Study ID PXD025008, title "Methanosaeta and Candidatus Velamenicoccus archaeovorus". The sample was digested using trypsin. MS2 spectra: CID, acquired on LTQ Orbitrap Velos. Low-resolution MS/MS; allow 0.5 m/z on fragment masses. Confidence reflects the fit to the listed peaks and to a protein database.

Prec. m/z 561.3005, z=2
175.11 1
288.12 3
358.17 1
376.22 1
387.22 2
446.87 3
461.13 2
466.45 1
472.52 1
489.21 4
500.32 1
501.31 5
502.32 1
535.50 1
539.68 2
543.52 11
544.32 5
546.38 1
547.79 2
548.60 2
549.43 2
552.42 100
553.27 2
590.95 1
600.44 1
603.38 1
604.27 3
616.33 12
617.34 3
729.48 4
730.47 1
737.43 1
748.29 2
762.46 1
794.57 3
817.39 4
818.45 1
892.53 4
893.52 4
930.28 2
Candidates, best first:
1. QTYLDNVLR 99%
PTMs: none | Elemental formula: C49H80N14O16 | Calculated monoisotopic mass: 1120.5877 Da | Bond coverage: 7 of 8 | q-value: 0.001 | Observed mass: 1120.586 Da | Residues whose order the peaks leave open: Q1-T2
Peak assignments: 175.11 (y1); 288.12 (y2); 387.22 (y3); 501.31 (y4); 616.33 (y5); 729.48 (y6); 892.53 (y7); 446.87 (y7++); 489.21 (b4-NH3); 604.27 (b5-NH3); 817.39 (b7-NH3); 552.42 (parent-H2O++); 502.32 (y4 13C); 617.34 (y5 13C); 730.47 (y6 13C); 818.45 (b7-NH3 13C)